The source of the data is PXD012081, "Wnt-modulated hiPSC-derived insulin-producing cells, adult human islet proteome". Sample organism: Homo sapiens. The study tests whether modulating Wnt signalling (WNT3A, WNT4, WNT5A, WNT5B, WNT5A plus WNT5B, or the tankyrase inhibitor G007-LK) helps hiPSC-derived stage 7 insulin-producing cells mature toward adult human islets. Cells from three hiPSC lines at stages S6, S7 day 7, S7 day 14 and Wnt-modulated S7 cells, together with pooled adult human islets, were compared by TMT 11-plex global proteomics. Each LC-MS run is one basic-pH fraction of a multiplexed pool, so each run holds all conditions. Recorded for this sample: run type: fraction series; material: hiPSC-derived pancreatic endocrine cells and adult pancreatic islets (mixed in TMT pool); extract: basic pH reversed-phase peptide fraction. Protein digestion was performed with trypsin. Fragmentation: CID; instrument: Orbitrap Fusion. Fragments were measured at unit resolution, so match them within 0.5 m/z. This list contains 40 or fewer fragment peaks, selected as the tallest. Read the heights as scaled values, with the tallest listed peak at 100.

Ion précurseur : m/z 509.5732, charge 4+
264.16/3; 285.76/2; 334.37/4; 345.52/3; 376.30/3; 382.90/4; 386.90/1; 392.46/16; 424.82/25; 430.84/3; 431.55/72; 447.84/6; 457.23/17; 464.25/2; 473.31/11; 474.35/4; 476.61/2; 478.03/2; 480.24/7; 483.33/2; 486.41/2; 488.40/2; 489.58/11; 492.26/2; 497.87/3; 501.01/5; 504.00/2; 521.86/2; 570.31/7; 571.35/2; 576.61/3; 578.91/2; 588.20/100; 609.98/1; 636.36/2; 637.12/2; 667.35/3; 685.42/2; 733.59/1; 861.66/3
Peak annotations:
376.30	y1
473.31	y2
570.31	y3
667.35	y4
334.37	y4 2+
382.90	y5 2+
861.66	y6
431.55	y6 2+
588.20	b6 2+
474.35	y2 isotope
571.35	y3 isotope
Matches:
#1 [+229.1629]-LAFQQK[+229.1629]PPPPPK[+229.1629] (prob. 99%)
Formula: C89[13C]12H162N19[15N]3O21
Bonds covered: 6 of 11
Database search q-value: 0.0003
Taxon: Homo sapiens
Residues whose order the peaks leave open: L1-K6